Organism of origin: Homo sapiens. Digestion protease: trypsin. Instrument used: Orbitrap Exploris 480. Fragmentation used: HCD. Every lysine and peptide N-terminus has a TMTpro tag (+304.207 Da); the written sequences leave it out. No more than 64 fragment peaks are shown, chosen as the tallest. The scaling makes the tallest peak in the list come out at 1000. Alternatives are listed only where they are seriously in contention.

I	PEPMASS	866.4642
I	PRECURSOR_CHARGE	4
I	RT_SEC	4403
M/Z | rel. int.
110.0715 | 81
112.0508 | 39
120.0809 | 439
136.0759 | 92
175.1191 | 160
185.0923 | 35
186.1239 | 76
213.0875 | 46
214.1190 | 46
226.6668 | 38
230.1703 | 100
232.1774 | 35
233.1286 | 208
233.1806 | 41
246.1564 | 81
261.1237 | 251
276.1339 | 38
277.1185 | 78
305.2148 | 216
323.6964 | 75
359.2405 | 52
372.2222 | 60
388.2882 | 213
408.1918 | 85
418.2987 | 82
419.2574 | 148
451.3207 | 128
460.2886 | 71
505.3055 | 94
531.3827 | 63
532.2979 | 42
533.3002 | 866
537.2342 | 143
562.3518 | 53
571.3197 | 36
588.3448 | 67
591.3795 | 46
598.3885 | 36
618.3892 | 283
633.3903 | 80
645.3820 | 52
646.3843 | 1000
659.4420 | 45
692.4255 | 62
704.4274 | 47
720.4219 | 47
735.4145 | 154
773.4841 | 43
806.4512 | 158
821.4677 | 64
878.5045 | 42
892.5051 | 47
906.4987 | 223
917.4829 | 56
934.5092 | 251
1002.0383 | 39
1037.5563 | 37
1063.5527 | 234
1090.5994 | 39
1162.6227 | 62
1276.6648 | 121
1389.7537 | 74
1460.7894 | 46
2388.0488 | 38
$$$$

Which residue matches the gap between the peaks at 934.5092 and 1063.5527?
The step is 129.0435; glutamate (E) has residue mass 129.0426 and matches it.

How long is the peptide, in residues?
The peptide has 25 residues.

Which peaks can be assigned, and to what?
y1 = 175.1191, y2 = 246.1564, y3 = 359.2405, y4 = 460.2886, y5 = 588.3448, y6 = 735.4145, y7 = 806.4512, y8 = 934.5092, y9 = 1063.5527, y10 = 1162.6227, y11 = 1276.6648, y12 = 1389.7537, y13 = 1460.7894, y17++ = 1090.5994, b1 = 419.2574, b2 = 533.3002, b3 = 646.3843, b5 = 906.4987, b12++ = 1002.0383, b13++ = 1037.5563, y5-NH3 = 571.3197, y8-NH3 = 917.4829, a2 = 505.3055, a3 = 618.3892, a5 = 878.5045, internal NV-CO = 186.1239, internal NV = 214.1190, internal PY-CO = 233.1286, internal PY = 261.1237, internal FQ = 276.1339, internal FE = 277.1185, internal PYF = 408.1918, internal PYFE = 537.2342, internal KE = 562.3518, internal SAK = 591.3795, internal AKE = 633.3903, internal TSAK = 692.4255, internal AKEA = 704.4274, internal SAKE = 720.4219, F immonium = 120.0809, Y immonium = 136.0759, cleaved tag = 305.2148

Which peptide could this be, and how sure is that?
- NNIPYFETSAKEAINVEQAFQTIAR (confident)

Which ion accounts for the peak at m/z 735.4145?
The signal at m/z 735.4145 is annotated y6: the last 6 residues (FQTIAR), charge 1+.

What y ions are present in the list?
y1, y2, y3, y4, y5, y6, y7, y8, y9, y10, y11, y12, y13 and y17.

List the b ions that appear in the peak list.
b1, b2, b3, b5, b12 and b13.